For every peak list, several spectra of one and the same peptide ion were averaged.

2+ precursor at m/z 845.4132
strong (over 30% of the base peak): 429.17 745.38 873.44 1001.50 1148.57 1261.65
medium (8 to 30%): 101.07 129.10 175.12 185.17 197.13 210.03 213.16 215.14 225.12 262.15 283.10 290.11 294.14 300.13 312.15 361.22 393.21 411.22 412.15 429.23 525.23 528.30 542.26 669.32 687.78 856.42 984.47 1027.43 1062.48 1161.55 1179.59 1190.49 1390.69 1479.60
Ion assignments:
ion	m/z
y1 +R	175.12
y2 +S	262.15
y3 +V	361.22
y7	745.38
y8 +Q	873.44
y9 +Q	1001.50
y10 +F	1148.57
y11 +I	1261.65
y12 +E	1390.69
b3 +NGQ	300.13
b4 +E	429.17
b5 +I	542.26
y8-NH3	856.42
y9-NH3	984.47
b3-NH3	283.10
b4-NH3	412.15
b5-NH3	525.23
Imm-Q	101.07
Candidates, best first:
- NGQEIFQQPATDVSR (prob. 99%)
Modified residues: none
Molecular formula: C71H112N22O26
Monoisotopic mass: 1688.8118 Da
Explained intensity: 58%
Bonds covered: 9 of 14
Order not fixed by the main ion series: N1-Q3, P9-D12

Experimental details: The sample was sourced from Escherichia coli. Tandem mass spectra were obtained by HCD.